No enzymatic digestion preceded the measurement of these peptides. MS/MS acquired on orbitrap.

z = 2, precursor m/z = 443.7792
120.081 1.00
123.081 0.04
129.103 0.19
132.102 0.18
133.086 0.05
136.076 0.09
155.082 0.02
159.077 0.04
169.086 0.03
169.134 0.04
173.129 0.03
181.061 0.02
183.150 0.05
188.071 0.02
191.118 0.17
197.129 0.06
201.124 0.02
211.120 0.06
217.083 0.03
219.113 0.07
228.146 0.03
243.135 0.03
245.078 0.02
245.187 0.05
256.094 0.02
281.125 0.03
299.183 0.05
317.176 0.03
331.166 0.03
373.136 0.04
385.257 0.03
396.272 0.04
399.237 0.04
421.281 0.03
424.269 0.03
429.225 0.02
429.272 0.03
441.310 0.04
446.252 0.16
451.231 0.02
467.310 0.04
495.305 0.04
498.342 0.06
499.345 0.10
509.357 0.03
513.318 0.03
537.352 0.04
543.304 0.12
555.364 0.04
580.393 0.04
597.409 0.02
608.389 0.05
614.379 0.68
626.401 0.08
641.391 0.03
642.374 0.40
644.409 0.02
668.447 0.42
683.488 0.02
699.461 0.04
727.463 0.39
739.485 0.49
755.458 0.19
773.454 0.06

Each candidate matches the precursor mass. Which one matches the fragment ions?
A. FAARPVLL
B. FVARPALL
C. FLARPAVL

Option A.

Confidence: confident
Identified fragments:
132.102: y_1
245.187: y_2
441.310: y_4
597.409: y_5
668.447: y_6
739.485: y_7
219.113: b_2
446.252: b_4
543.304: b_5
642.374: b_6
755.458: b_7
429.225: b_4-NH3
191.118: a_2
614.379: a_6
727.463: a_7
169.134: internal PV-CO
197.129: internal PV
228.146: internal AR
299.183: internal AAR
424.269: internal ARPV
120.081: imm. F